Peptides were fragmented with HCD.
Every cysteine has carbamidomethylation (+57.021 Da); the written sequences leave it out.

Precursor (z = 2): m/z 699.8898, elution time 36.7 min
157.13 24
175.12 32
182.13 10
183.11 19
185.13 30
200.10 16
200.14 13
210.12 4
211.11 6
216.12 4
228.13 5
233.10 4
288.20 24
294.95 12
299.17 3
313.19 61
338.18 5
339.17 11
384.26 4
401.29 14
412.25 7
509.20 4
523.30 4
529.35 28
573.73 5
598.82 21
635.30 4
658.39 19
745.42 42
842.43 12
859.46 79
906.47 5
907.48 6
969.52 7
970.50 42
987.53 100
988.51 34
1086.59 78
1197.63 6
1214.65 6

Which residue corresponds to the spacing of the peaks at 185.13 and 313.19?
Measured gap 128.06 versus residue mass 128.06: a match to glutamine (Q).

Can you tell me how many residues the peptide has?
12 residues in total.

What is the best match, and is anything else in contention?
LAQVQNSEQLLR
Probability correct: 99%

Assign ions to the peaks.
[(175.12, "y1"), (288.20, "y2"), (401.29, "y3"), (529.35, "y4"), (658.39, "y5"), (745.42, "y6"), (859.46, "y7"), (987.53, "y8"), (1086.59, "y9"), (1214.65, "y10"), (185.13, "b2"), (313.19, "b3"), (412.25, "b4"), (384.26, "y3-NH3"), (842.43, "y7-NH3"), (969.52, "y8-H2O"), (970.50, "y8-NH3"), (1197.63, "y10-NH3"), (598.82, "y10-H2O²⁺"), (157.13, "a2"), (200.10, "internal AQ"), (200.14, "internal QV-CO"), (228.13, "internal QV"), (299.17, "internal AQV")]

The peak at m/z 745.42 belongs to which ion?
For m/z 745.42, the assignment is y6: the last 6 residues (SEQLLR), charge 1+.

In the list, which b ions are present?
b2, b3 and b4.

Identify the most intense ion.
Ion: y8. m/z: 987.53. Corresponds to the last 8 residues (QNSEQLLR), charge 1+.